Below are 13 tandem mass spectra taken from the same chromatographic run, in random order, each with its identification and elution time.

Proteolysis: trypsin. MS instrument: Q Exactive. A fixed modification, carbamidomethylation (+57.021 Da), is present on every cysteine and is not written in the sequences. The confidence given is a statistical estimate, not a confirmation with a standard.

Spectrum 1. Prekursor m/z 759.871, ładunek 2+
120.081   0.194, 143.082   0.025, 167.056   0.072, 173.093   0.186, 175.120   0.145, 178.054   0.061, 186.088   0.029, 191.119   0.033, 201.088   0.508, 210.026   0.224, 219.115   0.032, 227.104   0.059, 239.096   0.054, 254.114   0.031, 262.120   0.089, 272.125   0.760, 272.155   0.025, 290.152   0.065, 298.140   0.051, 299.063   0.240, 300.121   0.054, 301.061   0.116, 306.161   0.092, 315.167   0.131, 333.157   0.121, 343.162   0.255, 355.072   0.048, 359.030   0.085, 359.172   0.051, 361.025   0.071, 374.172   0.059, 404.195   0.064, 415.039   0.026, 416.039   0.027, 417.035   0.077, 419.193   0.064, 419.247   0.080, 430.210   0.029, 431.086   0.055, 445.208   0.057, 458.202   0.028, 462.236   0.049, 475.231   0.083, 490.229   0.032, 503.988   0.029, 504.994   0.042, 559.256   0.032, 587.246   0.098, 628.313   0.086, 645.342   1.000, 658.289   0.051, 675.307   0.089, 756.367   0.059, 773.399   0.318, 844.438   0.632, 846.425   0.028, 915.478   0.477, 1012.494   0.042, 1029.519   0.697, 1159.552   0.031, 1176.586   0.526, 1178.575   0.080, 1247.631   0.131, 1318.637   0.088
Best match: AEAAFNAAQPELMR
Estimated confidence: 0.99
Other contenders: none in contention
Annotated peaks: 175.120 y1, 306.161 y2, 419.247 y3, 645.342 y5, 773.399 y6, 844.438 y7, 915.478 y8, 1029.519 y9, 1176.586 y10, 1247.631 y11, 201.088 b2, 272.125 b3, 343.162 b4, 490.229 b5, 675.307 b7, 628.313 y5-17, 756.367 y6-17, 1012.494 y9-17, 1159.552 y10-17, 254.114 b3-18, 587.246 b6-17, 658.289 b7-17, 173.093 a2, 315.167 a4, 462.236 a5, 143.082 internal-AA, 186.088 internal-NA, 191.119 internal-AF-28, 219.115 internal-AF, 227.104 internal-PE, 262.120 internal-FN, 290.152 internal-AAF, 333.157 internal-AFN, 404.195 internal-AAFN, 419.193 internal-EAAF, 120.081 immonium F
RT (min): 78.6

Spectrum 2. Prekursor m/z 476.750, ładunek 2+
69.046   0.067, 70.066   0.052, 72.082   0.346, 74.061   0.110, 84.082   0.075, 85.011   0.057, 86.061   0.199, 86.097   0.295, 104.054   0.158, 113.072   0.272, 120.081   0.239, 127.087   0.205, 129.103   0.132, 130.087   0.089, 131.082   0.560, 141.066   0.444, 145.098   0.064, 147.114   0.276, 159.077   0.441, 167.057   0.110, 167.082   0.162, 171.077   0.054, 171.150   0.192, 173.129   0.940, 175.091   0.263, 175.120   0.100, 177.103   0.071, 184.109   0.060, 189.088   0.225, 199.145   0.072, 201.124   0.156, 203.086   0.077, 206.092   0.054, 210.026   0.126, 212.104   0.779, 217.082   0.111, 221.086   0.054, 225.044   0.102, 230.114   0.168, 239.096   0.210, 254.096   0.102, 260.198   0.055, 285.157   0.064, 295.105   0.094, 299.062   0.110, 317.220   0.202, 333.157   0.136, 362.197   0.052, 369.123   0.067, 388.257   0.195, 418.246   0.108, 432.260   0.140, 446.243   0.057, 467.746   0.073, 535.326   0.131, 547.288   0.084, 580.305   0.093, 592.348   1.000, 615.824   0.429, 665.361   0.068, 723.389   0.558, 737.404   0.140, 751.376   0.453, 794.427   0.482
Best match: GTAMGFAGIK
Estimated confidence: 0.95
Other contenders: none in contention
Annotated peaks: 147.114 y1, 260.198 y2, 317.220 y3, 388.257 y4, 535.326 y5, 592.348 y6, 723.389 y7, 362.197 y7^2+, 794.427 y8, 159.077 b2, 230.114 b3, 129.103 y1-18, 130.087 y1-17, 141.066 b2-18, 212.104 b3-18, 131.082 a2, 467.746 p-18^2+, 175.091 internal-AM-28, 203.086 internal-AM, 333.157 internal-GFAG, 74.061 immonium T, 84.082 immonium K-17, 86.097 immonium L/I, 104.054 immonium M, 120.081 immonium F
RT (min): 64.7

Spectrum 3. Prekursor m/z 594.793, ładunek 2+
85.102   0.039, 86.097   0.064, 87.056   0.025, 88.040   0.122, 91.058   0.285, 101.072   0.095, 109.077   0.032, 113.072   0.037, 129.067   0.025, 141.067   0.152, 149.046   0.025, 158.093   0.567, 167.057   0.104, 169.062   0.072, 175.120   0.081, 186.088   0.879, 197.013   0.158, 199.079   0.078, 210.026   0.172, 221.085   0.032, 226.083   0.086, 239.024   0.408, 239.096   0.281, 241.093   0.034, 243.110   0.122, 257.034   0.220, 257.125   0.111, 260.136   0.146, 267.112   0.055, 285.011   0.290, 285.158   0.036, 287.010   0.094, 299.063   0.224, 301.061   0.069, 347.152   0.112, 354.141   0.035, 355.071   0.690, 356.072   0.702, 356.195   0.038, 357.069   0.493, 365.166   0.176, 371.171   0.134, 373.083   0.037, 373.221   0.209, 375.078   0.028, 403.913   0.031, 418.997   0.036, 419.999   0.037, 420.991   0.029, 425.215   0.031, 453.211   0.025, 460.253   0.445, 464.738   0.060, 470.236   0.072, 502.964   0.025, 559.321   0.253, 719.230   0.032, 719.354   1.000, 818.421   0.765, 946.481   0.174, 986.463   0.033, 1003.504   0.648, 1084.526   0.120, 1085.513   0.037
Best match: NAGQVCVSPTR
Estimated confidence: 0.99
Other contenders: none in contention
Annotated peaks: 175.120 y1, 373.221 y3, 460.253 y4, 559.321 y5, 719.354 y6, 818.421 y7, 946.481 y8, 1003.504 y9, 186.088 b2, 243.110 b3, 371.171 b4, 470.236 b5, 356.195 y3-17, 464.738 y8-18^2+, 169.062 b2-17, 226.083 b3-17, 354.141 b4-17, 453.211 b5-17, 87.056 a1, 158.093 a2, 129.067 internal-AG, 257.125 internal-AGQ, 285.158 internal-GQV, 101.072 immonium Q
RT (min): 34.0

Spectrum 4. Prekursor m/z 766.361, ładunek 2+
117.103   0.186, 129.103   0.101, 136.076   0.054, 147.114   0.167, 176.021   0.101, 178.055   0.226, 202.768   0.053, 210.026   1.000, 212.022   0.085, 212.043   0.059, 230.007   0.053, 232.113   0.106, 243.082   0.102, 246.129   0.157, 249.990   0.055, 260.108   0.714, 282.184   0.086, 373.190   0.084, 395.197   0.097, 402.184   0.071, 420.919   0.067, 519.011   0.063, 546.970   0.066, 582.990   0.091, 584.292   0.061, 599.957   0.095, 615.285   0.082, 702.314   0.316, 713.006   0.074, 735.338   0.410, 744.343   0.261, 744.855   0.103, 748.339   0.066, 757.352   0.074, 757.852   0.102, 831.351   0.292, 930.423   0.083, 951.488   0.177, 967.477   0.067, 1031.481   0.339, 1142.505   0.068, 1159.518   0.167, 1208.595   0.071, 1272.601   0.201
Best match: VCIQTVESGYM[+15.9949]TK
Estimated confidence: 0.99
Other contenders: none in contention
Annotated peaks: 147.114 y1, 395.197 y3, 615.285 y5, 702.314 y6, 831.351 y7, 930.423 y8, 1031.481 y9, 1159.518 y10, 1272.601 y11, 260.108 b2, 373.190 b3, 129.103 y1-18, 967.477 y9-64, 1142.505 y10-17, 584.292 b5-18, 232.113 a2, 757.352 p-18^2+, 757.852 p-17^2+, 402.184 internal-CIQ, 136.076 immonium Y
RT (min): 64.3

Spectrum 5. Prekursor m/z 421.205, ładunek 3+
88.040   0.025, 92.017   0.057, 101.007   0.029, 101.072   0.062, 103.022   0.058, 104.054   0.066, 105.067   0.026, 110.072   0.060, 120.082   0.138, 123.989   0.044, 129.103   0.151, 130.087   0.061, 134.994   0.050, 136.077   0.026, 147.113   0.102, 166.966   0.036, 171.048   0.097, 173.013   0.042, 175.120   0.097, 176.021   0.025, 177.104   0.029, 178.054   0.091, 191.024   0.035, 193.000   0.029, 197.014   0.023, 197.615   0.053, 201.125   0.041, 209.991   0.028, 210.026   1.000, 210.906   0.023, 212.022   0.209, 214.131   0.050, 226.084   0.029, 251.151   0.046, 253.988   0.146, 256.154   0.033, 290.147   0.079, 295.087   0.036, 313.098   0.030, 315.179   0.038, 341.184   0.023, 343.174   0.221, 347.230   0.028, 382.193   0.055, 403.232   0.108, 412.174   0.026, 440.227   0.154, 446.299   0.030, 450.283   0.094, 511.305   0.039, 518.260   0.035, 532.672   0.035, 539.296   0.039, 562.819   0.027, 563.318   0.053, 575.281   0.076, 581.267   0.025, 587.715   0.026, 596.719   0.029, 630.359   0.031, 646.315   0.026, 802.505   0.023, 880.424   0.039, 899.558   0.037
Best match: MLHFSAGDIDR
Estimated confidence: 0.99
Other contenders: none in contention
Annotated peaks: 175.120 y1, 290.147 y2, 403.232 y3, 518.260 y4, 575.281 y5, 646.315 y6, 880.424 y8, 382.193 b3, 88.040 immonium D, 104.054 immonium M, 110.072 immonium H, 120.082 immonium F
Apparently also in the isolation window: RGEPVQDPDKIVSLK [z=4] - 147.113 y1, 214.131 b2, 343.174 b3, 347.230 y3, 440.227 b4, 446.299 y4, 539.296 b5, 802.505 y7, 899.558 y8
RT (min): 84.0

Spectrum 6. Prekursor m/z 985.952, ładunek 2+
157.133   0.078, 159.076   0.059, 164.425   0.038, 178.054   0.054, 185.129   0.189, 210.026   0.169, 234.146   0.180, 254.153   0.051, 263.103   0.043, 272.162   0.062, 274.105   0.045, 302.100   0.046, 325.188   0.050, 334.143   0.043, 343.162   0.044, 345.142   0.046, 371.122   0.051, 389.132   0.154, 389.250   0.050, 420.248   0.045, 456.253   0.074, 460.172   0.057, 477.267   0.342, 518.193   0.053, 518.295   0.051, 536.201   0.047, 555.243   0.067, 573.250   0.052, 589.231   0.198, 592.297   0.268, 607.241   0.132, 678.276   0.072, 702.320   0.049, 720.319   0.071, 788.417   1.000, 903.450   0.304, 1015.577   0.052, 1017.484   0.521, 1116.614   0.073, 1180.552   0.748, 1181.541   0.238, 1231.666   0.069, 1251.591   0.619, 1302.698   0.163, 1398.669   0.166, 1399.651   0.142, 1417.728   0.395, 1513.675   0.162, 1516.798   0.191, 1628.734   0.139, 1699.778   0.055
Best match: IASADDFAYNDPVDGSVSK
Estimated confidence: 0.99
Other contenders: none in contention
Annotated peaks: 234.146 y2, 420.248 y4, 477.267 y5, 592.297 y6, 788.417 y8, 903.450 y9, 1017.484 y10, 1180.552 y11, 1251.591 y12, 1398.669 y13, 1513.675 y14, 1628.734 y15, 1699.778 y16, 185.129 b2, 272.162 b3, 573.250 b6, 720.319 b7, 254.153 b3-18, 325.188 b4-18, 555.243 b6-18, 702.320 b7-18, 157.133 a2, 159.076 internal-AS, 263.103 internal-DF, 274.105 internal-SAD, 302.100 internal-ADD, 334.143 internal-DFA, 345.142 internal-ASAD, 389.132 internal-SADD
Apparently also in the isolation window: AVGDLVDADTGEIVVEGGKK [z=2] - 343.162 b4, 389.250 y4, 518.295 y5, 1015.577 y10, 1302.698 y13, 1417.728 y14, 1516.798 y15
RT (min): 90.6

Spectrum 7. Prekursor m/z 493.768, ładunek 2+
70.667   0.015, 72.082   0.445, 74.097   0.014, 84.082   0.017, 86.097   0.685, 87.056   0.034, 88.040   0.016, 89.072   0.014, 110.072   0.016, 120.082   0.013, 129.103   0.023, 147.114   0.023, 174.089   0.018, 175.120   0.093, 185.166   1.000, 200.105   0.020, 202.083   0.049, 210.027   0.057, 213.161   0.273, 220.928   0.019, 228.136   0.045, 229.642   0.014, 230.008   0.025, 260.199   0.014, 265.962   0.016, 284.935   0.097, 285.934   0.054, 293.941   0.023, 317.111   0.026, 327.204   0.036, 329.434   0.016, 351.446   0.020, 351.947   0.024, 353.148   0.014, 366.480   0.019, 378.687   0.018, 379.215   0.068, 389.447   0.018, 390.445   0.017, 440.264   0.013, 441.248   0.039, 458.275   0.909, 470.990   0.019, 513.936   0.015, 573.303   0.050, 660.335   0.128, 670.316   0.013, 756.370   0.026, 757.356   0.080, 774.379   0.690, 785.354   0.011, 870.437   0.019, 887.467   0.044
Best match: VINSDPSVR
Estimated confidence: 0.99
Other contenders: none in contention
Annotated peaks: 175.120 y1, 458.275 y4, 229.642 y4^2+, 573.303 y5, 660.335 y6, 774.379 y7, 887.467 y8, 213.161 b2, 327.204 b3, 440.264 y4-18, 441.248 y4-17, 756.370 y7-18, 757.356 y7-17, 378.687 y7-18^2+, 870.437 y8-17, 185.166 a2, 174.089 internal-NS-28, 202.083 internal-NS, 228.136 internal-IN, 317.111 internal-NSD, 72.082 immonium V, 86.097 immonium L/I, 87.056 immonium N, 88.040 immonium D
RT (min): 32.0

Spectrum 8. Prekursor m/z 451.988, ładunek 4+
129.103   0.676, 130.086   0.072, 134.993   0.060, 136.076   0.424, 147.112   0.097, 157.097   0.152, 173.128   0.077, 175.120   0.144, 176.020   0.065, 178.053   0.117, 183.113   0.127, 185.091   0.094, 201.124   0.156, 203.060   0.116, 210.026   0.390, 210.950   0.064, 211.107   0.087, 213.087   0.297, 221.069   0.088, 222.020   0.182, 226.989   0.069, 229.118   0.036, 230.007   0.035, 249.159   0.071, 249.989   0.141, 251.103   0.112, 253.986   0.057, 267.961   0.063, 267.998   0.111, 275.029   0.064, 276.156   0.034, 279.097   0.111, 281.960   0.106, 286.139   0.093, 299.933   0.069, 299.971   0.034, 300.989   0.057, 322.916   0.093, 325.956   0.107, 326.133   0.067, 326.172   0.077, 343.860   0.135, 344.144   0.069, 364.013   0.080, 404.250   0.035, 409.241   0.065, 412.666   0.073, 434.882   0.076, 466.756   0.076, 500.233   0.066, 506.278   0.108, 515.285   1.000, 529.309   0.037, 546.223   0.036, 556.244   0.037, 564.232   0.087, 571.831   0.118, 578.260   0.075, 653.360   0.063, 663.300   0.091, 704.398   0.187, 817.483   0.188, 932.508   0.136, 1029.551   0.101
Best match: GVEVDYLPDLGKDKEK
Estimated confidence: 0.99
Other contenders: none in contention
Annotated peaks: 147.112 y1, 276.156 y2, 404.250 y3, 704.398 y6, 817.483 y7, 409.241 y7^2+, 932.508 y8, 466.756 y8^2+, 1029.551 y9, 515.285 y9^2+, 343.860 y9^3+, 571.831 y10^2+, 653.360 y11^2+, 157.097 b2, 286.139 b3, 500.233 b5, 663.300 b6, 130.086 y1-17, 506.278 y9-18^2+, 129.103 a2, 185.091 internal-PD-28, 201.124 internal-VE-28, 211.107 internal-VE-18, 213.087 internal-PD, 229.118 internal-VE, 251.103 internal-DY-28, 279.097 internal-DY, 326.133 internal-EVD-18, 326.172 internal-LPD, 344.144 internal-EVD, 136.076 immonium Y
RT (min): 90.7

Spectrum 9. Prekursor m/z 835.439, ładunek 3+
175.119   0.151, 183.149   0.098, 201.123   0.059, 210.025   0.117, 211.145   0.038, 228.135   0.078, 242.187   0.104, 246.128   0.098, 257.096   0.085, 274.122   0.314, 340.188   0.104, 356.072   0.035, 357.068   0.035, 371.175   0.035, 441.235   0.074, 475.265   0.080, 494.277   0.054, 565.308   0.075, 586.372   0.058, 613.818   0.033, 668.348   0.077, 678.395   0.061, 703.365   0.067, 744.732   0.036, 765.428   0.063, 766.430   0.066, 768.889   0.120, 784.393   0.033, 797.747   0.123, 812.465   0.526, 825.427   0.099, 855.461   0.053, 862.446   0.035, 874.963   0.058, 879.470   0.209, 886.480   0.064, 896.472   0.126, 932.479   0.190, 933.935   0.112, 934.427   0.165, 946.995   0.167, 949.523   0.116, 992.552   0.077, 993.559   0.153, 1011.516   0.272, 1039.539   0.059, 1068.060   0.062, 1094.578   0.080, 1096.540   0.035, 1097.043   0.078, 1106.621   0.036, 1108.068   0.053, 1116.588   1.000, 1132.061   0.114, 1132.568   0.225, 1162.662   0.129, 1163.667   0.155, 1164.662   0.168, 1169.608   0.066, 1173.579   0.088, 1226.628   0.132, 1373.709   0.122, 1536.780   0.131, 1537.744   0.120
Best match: IKADNVDVIYFGGYHPEGGLLAR
Estimated confidence: 0.99
Other contenders: none in contention
Annotated peaks: 175.119 y1, 586.372 y6, 812.465 y8, 949.523 y9, 475.265 y9^2+, 1169.608 y11, 1226.628 y12, 613.818 y12^2+, 1373.709 y13, 1536.780 y14, 768.889 y14^2+, 825.427 y15^2+, 874.963 y16^2+, 932.479 y17^2+, 1096.540 y20^2+, 1132.061 y21^2+, 797.747 y22^3+, 242.187 b2, 855.461 b8, 668.348 b12^2+, 1094.578 y10-18, 228.135 internal-GGL, 1097.043 y20^2+ isotope, 1132.568 y21^2+ isotope
RT (min): 122.0

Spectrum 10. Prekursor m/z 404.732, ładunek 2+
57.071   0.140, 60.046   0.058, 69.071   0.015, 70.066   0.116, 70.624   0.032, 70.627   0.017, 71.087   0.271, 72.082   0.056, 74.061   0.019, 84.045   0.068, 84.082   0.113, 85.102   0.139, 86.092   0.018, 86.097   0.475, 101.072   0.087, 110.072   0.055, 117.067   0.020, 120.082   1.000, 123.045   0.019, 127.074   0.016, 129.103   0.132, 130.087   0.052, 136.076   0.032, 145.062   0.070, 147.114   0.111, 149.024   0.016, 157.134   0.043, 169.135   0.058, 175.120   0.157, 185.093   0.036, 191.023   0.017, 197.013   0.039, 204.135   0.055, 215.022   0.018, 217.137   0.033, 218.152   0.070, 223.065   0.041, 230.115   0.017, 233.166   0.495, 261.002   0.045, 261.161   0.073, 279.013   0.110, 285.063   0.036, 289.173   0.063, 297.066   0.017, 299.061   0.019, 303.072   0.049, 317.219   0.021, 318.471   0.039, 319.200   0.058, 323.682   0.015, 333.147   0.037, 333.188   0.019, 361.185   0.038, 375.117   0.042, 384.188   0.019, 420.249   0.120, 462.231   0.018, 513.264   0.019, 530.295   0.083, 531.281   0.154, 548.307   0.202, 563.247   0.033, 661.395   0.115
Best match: FLQTTAK
Estimated confidence: 0.99
Other contenders: none in contention
Annotated peaks: 147.114 y1, 218.152 y2, 319.200 y3, 420.249 y4, 548.307 y5, 661.395 y6, 261.161 b2, 129.103 y1-18, 130.087 y1-17, 530.295 y5-18, 531.281 y5-17, 233.166 a2, 230.115 internal-QT, 74.061 immonium T, 84.045 immonium Q-17, 84.082 immonium K-17, 86.097 immonium L/I, 101.072 immonium Q, 120.082 immonium F
RT (min): 27.1

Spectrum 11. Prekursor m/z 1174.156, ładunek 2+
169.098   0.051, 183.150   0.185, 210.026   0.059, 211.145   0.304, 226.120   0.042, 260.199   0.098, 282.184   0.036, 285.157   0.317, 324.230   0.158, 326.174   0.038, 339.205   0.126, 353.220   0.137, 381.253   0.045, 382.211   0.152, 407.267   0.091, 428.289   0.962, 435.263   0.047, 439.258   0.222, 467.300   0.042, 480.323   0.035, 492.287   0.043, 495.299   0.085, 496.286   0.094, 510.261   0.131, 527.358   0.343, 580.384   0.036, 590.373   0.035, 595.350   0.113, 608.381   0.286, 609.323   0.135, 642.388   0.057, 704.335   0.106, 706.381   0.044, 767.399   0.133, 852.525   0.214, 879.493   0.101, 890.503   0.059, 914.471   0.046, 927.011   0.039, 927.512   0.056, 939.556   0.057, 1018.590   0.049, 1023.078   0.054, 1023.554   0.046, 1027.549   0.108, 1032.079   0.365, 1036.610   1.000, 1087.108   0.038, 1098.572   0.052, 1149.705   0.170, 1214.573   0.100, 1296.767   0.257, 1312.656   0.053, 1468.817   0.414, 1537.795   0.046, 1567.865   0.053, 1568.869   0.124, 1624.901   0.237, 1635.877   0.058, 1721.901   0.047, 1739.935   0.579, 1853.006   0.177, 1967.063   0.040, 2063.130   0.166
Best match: GVQPLLDGVGDFLPSPLDVPAIK
Estimated confidence: 0.90
Other contenders: none in contention
Annotated peaks: 260.199 y2, 428.289 y4, 527.358 y5, 642.388 y6, 852.525 y8, 939.556 y9, 1036.610 y10, 1149.705 y11, 1296.767 y12, 1468.817 y14, 1567.865 y15, 1624.901 y16, 1739.935 y17, 1853.006 y18, 927.011 y18^2+, 2063.130 y20, 1032.079 y20^2+, 285.157 b3, 382.211 b4, 495.299 b5, 608.381 b6, 879.493 b9, 1018.590 y10-18, 1721.901 y17-18, 1023.078 y20-18^2+, 1023.554 y20-17^2+, 1087.108 y21-18^2+, 590.373 b6-18, 706.381 b7-17, 467.300 a5, 580.384 a6, 169.098 internal-PA, 183.150 internal-PL-28, 211.145 internal-PL, 226.120 internal-QP, 282.184 internal-PAI, 324.230 internal-PLL, 326.174 internal-PLD, 339.205 internal-QPL, 381.253 internal-VPAI, 439.258 internal-PLLD, 510.261 internal-PSPLD, 595.350 internal-PLLDGV, 927.512 y18^2+ isotope
RT (min): 126.2

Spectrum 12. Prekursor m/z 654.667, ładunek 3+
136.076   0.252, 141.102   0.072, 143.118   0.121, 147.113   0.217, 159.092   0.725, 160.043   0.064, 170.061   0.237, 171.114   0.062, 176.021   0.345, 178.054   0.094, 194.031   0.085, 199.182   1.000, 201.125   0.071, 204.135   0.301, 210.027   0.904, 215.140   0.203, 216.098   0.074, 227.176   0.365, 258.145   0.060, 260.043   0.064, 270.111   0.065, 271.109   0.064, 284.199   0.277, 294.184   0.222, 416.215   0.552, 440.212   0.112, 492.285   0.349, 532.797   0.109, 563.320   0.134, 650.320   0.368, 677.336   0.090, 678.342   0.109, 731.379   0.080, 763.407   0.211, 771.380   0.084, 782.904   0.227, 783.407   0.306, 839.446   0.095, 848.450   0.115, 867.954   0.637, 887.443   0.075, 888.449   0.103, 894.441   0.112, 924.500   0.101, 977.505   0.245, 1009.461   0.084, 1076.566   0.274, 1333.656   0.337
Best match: WTNVKPQVDMISFPDGK
Estimated confidence: 0.99
Other contenders: none in contention
Annotated peaks: 147.113 y1, 204.135 y2, 416.215 y4, 650.320 y6, 763.407 y7, 894.441 y8, 1009.461 y9, 1333.656 y12, 731.379 y13^2+, 888.449 y16^2+, 270.111 internal-PDG, 440.212 internal-PQVD, 159.092 immonium W
RT (min): 101.2

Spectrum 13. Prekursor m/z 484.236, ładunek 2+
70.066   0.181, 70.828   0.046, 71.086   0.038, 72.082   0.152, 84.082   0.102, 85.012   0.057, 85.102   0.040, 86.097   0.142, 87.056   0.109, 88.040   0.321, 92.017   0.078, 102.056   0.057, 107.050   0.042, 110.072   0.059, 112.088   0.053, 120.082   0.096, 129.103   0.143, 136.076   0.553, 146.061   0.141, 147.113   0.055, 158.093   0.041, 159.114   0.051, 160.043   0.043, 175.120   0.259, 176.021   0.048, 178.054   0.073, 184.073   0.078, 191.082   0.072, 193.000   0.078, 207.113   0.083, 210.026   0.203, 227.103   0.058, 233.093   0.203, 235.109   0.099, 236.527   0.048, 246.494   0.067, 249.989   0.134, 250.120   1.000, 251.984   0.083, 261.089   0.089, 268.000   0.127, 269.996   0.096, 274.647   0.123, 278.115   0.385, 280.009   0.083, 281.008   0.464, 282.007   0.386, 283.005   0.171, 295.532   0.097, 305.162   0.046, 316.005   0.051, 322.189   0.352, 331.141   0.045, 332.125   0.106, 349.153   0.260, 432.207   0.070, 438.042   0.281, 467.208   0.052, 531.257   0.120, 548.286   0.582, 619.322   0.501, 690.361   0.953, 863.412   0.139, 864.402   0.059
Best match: NYAAPEFR
Estimated confidence: 0.99
Other contenders: none in contention
Annotated peaks: 175.120 y1, 322.189 y2, 548.286 y4, 274.647 y4^2+, 619.322 y5, 690.361 y6, 278.115 b2, 349.153 b3, 158.093 y1-17, 305.162 y2-17, 531.257 y4-17, 261.089 b2-17, 331.141 b3-18, 332.125 b3-17, 87.056 a1, 250.120 a2, 207.113 internal-YA-28, 227.103 internal-PE, 235.109 internal-YA, 70.066 immonium P, 102.056 immonium E, 112.088 immonium R-17, 120.082 immonium F, 136.076 immonium Y
RT (min): 56.5